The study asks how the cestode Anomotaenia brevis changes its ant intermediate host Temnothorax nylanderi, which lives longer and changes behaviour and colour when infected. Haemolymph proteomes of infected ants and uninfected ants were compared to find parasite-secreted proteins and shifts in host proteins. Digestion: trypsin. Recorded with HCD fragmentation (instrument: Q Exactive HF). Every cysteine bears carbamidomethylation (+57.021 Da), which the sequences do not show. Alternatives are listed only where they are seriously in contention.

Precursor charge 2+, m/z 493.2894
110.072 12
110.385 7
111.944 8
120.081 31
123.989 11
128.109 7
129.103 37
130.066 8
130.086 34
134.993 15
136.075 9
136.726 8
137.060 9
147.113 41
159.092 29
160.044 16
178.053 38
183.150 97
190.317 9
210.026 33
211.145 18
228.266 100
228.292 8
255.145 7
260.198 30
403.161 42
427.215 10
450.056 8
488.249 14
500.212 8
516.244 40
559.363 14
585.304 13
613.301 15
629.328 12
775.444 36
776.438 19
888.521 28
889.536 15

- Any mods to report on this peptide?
  No modifications to list.

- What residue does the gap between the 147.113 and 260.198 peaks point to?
  The separation is 113.085, consistent with leucine or isoleucine (L/I) at residue mass 113.084.

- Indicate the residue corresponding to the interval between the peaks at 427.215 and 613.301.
  Subtraction gives 186.086, which matches the residue mass of tryptophan (W) (186.079).

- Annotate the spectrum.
  a2 at 183.150; internal-TDW at 403.161; y1 at 147.113; internal-LTDW at 516.244; y1-H2O at 129.103; y6 at 775.444; y1-NH3 at 130.086; y2 at 260.198; W immonium at 159.092; y7 at 888.521; b2 at 211.145; b5 at 613.301; y4 at 559.363; a5 at 585.304; b4 at 427.215

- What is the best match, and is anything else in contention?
  PLTDWLIK
Posterior probability: 99%

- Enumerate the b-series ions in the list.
  b2, b4 and b5.